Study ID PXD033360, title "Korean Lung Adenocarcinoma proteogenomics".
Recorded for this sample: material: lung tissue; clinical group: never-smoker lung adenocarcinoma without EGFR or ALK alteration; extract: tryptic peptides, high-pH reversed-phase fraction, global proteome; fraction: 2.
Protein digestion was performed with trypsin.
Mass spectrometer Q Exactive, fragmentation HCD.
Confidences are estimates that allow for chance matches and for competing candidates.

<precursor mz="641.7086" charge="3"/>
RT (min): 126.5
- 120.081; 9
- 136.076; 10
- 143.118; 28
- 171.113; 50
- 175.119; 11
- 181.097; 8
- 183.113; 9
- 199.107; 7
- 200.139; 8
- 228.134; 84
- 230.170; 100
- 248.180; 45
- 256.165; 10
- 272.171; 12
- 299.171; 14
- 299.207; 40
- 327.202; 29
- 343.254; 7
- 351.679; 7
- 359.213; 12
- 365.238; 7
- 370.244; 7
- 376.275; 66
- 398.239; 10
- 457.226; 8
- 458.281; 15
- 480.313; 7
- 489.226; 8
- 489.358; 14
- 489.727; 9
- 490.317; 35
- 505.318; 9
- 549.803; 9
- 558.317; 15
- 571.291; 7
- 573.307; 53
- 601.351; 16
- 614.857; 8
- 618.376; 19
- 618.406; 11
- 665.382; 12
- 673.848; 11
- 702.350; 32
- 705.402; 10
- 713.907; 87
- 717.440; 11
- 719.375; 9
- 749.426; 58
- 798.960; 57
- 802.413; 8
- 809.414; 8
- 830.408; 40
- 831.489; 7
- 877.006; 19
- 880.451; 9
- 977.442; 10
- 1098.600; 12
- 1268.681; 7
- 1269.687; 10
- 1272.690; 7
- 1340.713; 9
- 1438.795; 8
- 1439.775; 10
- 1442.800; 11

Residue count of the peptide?
Peptide length = 16 residues.

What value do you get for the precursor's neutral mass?
The neutral mass is 1922.104 Da, from (m/z − 1.00728) × 3.

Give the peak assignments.
376.275 is y1 | 505.318 is y2 | 618.406 is y3 | 558.317 is y7 2+ | 614.857 is y8 2+ | 665.382 is y9 2+ | 713.907 is y10 2+ | 749.426 is y11 2+ | 798.960 is y12 2+ | 877.006 is y14 2+ | 171.113 is b2 | 228.134 is b3 | 327.202 is b4 | 1098.600 is y7-NH3 | 549.803 is y7-NH3 2+ | 143.118 is a2 | 200.139 is a3 | 299.207 is a4 | 181.097 is int(PT-H2O) | 199.107 is int(PT) | 256.165 is int(GVV) | 230.170 is whole tag

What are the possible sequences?
VAGVVAPTLPREDLEK[TMT6plex] (confidence 0.99)

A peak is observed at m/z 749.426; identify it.
Peak at m/z 749.426, assigned y11 2+: the last 11 residues (APTLPREDLEK), charge 2+.

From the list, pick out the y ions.
y1, y2, y3, y7, y8, y9, y10, y11, y12 and y14.

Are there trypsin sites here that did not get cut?
1, located after R11.

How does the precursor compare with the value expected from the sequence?
Calc. m/z 641.7086, error 0.0 ppm.